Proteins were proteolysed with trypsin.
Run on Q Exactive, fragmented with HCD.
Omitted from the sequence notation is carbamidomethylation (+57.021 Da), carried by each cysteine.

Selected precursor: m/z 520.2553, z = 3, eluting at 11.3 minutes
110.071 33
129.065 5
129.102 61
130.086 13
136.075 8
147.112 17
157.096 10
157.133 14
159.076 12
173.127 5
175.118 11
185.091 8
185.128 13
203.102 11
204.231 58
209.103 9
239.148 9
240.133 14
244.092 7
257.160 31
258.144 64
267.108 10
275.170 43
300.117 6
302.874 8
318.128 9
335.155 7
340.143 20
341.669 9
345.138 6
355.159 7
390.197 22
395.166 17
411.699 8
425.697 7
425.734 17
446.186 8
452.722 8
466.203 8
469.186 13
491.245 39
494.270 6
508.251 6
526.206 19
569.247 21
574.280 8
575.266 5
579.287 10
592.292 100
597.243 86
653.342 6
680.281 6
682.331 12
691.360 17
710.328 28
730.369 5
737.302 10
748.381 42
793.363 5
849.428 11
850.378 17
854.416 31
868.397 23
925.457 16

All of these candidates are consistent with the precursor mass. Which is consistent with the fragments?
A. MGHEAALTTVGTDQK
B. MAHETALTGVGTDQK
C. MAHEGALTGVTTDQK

C

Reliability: secure
What each peak is: y5 (592.292) | b6 (597.243) | y2-NH3 (258.144) | y1-H2O (129.102) | y2 (275.170) | y7 (748.381) | y4 (491.245) | Imm-H (110.071) | y2-H2O (257.160) | b7 (710.328) | b9 (868.397) | y3 (390.197) | a6 (569.247) | b3 (340.143) | b5 (526.206) | b9-H2O (850.378) | y6 (691.360) | int(AHEG) (395.166) | y1 (147.112) | int(AL-CO) (157.133) | y1-NH3 (130.086) | b4 (469.186) | int(AL) (185.128) | a7 (682.331) | int(TG) (159.076) | y8 (849.428) | int(TT) (203.102) | int(HE) (267.108) | int(GV) (157.096) | int(TTD) (318.128) | int(AH) (209.103) | int(TT-H2O) (185.091) | int(TTDQ) (446.186) | y5-H2O (574.280) | b9-H2O++ (425.697) | int(DQ) (244.092) | int(TTD-H2O) (300.117) | int(TDQ) (345.138) | b8-H2O (793.363) | int(GA) (129.065) | y5-NH3 (575.266) | y7-H2O (730.369)